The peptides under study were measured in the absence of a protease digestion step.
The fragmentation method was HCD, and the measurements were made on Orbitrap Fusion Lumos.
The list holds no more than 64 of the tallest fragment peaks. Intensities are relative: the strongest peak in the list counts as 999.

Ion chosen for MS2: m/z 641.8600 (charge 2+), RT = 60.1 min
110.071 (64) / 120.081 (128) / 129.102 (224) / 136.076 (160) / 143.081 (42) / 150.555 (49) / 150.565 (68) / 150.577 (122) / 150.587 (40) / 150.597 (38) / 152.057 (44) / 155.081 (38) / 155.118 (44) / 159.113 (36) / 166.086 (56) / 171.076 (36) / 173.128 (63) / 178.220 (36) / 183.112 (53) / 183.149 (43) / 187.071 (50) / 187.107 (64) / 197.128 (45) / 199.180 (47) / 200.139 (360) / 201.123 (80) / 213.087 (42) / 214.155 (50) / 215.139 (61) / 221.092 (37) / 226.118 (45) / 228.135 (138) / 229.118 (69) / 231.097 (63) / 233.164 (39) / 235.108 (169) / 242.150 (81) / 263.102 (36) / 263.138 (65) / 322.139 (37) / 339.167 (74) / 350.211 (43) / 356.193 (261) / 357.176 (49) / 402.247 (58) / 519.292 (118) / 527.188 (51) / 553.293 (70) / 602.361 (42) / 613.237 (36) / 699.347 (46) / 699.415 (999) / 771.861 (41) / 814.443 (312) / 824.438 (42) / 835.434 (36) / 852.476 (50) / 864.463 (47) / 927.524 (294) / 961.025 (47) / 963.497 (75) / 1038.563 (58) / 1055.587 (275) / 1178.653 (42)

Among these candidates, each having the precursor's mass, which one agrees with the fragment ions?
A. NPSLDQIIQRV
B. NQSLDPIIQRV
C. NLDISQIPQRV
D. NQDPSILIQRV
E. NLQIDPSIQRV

It's E: NLQIDPSIQRV. Matched b and y fragment ions: 1 for A, 1 for B, 3 for C, 1 for D and 9 for E.

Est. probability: 0.98
Ion assignments:
| m/z | ion |
|---|---|
| 402.247 | y(3) |
| 602.361 | y(5) |
| 699.415 | y(6) |
| 350.211 | y(6) 2+ |
| 814.443 | y(7) |
| 927.524 | y(8) |
| 1055.587 | y(9) |
| 228.135 | b(2) |
| 356.193 | b(3) |
| 1038.563 | y(9)-NH3 |
| 519.292 | y(9)-H2O 2+ |
| 339.167 | b(3)-NH3 |
| 200.139 | a(2) |
| 173.128 | SI-CO internal |
| 183.112 | SI-H2O internal |
| 201.123 | SI internal |
| 213.087 | DP internal |
| 214.155 | LQ-CO internal |
| 229.118 | ID internal |
| 242.150 | LQ internal |
| 357.176 | QID internal |